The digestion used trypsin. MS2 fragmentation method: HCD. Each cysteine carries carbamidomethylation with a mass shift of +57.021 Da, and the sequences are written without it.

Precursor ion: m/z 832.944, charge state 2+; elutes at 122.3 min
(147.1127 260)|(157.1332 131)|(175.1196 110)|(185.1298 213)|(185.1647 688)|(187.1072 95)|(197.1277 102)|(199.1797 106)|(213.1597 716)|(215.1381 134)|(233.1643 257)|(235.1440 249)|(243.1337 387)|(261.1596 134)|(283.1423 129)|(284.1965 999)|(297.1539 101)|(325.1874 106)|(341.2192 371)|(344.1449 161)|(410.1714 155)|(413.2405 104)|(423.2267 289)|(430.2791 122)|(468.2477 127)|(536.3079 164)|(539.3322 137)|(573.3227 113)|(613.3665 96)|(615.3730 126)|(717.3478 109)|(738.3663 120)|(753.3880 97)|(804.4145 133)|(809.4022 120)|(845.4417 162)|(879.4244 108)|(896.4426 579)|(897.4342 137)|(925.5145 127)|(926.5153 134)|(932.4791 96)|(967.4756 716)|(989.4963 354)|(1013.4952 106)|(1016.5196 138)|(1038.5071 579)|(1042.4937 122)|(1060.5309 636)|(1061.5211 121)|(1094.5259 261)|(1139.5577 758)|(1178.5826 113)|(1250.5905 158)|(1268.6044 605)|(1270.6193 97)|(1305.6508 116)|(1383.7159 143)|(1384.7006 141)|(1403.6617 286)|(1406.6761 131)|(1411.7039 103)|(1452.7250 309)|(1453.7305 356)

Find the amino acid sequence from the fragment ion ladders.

The precursor m/z of 832.944 at charge 2+ translates to a neutral mass of 1663.873 Da.

The y ions, taken from the C-terminus, build up from water plus a proton (19.018):
y1 147.1127: +128.0949 = K
y3 423.2267: +276.1140 = a gap, perhaps E + F
y4 536.3079: +113.0812 = L/I
y6 738.3663: +202.0584 = a gap, perhaps A + M, or D + S
y7 809.4022: +71.0359 = A
y8 896.4426: +87.0404 = S
y9 967.4756: +71.0330 = A
y10 1038.5071: +71.0315 = A
y11 1139.5577: +101.0506 = T
y12 1268.6044: +129.0467 = E
y14 1452.7250: +184.1206 = a gap, perhaps A + L/I
Gap from the last y ion to MH+: 212.16 = a gap, perhaps L/I + V

b series, N-terminal residue first, counted from a proton (1.007):
b2 213.1597: +212.1524 = a gap, perhaps L/I + V
b3 284.1965: +71.0368 = A

The complement of y 1268.6044 lies 113.09 from b 284.1965: L/I

So far the sequence reads <gap 212.1524>ALETAASA<gap 202.0584>L<gap 276.1140>K, with masses in place of the unread parts. L is written for L/I.

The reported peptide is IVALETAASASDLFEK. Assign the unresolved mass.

Gap 212.1524 -> IV (212.152)
Gap 202.0584 -> SD (202.059)
Gap 276.1140 -> FE (276.111)
The peptide's calculated mass is 1663.867 Da.

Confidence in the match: 0.99
Fragment matches: 147.1127 y1; 157.1332 int. AL-CO; 185.1298 int. AL; 185.1647 a2; 213.1597 b2; 215.1381 int. LE-CO; 233.1643 int. LF-CO; 243.1337 int. LE; 261.1596 int. LF; 284.1965 b3; 413.2405 int. VALE; 423.2267 y3; 536.3079 y4; 738.3663 y6; 809.4022 y7; 896.4426 y8; 967.4756 y9; 1038.5071 y10; 1139.5577 y11; 1250.5905 y12-H2O; 1268.6044 y12; 1452.7250 y14; 1453.7305 y14+i
Probable co-eluting peptide: YVDEVATDLDDALAR [z=2] - 175.1196 y1; 430.2791 y4; 989.4963 y9; 1060.5309 y10; 1403.6617 y13